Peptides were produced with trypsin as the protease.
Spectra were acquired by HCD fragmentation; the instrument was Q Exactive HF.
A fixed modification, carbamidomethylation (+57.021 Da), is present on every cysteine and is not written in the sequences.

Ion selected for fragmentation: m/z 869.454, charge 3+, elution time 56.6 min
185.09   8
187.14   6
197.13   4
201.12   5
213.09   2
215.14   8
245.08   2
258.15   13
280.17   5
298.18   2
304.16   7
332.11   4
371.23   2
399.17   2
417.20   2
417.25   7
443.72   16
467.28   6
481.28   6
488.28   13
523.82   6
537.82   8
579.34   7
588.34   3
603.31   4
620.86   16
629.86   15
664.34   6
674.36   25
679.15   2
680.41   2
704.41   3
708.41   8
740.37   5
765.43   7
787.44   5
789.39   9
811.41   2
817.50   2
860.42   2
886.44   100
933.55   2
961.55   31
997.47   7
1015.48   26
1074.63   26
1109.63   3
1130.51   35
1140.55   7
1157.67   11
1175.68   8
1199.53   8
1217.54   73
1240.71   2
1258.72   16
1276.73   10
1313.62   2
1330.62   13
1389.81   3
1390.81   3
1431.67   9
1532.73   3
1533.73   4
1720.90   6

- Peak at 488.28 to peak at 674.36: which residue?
  The residue matching the gap of 186.08 is tryptophan (W), residue mass 186.08.

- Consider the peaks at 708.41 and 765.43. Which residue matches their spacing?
  Spacing 57.02 -> glycine (G), residue mass 57.02.

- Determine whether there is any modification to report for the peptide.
  Modifications to report: none.

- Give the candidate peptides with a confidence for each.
  1) SGIISLHGPVLTTLSDEPDWALER	99%

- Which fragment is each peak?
  304.16 = y2 +ER; 417.25 = y3 +L; 488.28 = y4 +A; 674.36 = y5 +W; 789.39 = y6 +D; 886.44 = y7 +P; 443.72 = y7++; 1015.48 = y8 +E; 1130.51 = y9 +D; 1217.54 = y10 +S; 1330.62 = y11 +L; 1431.67 = y12 +T; 1532.73 = y13 +T; 258.15 = b3 +SGI; 371.23 = b4 +I; 708.41 = b7 +SLH; 765.43 = b8 +G; 961.55 = b10 +PV; 481.28 = b10++; 1074.63 = b11 +L; 537.82 = b11++; 1175.68 = b12 +T; 588.34 = b12++; 1276.73 = b13 +T; 1389.81 = b14 +L; 1720.90 = b17 +SDE; 997.47 = y8-H2O; 1199.53 = y10-H2O; 1157.67 = b12-H2O; 579.34 = b12-H2O++; 1258.72 = b13-H2O; 629.86 = b13-H2O++; 680.41 = a7; 933.55 = a10; 185.09 = int(PD-CO); 187.14 = int(LT-CO); 197.13 = int(PV); 201.12 = int(IS); 213.09 = int(PD); 215.14 = int(LT); 245.08 = int(DE); 332.11 = int(SDE); 399.17 = int(PDW); 417.20 = int(TLSD); 1390.81 = b14 iso1; 1533.73 = y13 iso1

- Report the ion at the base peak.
  The identity of the m/z 886.44 peak is y7: the last 7 residues (PDWALER), charge 1+.